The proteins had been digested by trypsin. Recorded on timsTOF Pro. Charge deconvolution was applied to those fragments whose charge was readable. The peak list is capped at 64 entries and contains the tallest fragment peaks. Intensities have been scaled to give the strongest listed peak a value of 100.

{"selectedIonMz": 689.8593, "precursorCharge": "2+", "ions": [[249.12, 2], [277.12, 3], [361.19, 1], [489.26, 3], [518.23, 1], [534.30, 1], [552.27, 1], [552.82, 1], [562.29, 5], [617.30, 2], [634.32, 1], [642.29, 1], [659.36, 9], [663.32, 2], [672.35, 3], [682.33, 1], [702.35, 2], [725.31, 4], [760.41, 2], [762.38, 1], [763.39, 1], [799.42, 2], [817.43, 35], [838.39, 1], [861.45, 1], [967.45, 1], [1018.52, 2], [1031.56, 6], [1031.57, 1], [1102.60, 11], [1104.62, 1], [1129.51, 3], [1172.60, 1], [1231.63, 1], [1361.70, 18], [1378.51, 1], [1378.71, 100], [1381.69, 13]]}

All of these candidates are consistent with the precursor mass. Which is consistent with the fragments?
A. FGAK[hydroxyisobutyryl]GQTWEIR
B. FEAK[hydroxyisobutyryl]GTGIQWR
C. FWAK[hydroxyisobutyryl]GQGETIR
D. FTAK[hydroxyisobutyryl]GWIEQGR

B fits best. Compare the matched b and y ions: 1 for A, 11 for B, 1 for C and 3 for D.

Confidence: probable, 90%
Marked peaks: 249.12 = a2+, 277.12 = b2+, 361.19 = y2+, 489.26 = y3+, 534.30 = a4+, 562.29 = b4+, 659.36 = y5+, 702.35 = b6-H2O+, 760.41 = y6+, 799.42 = y7-H2O+, 817.43 = y7+, 1018.52 = b9+, 1031.56 = y8+, 1102.60 = y9+, 1231.63 = y10+, 1378.71 = precursor+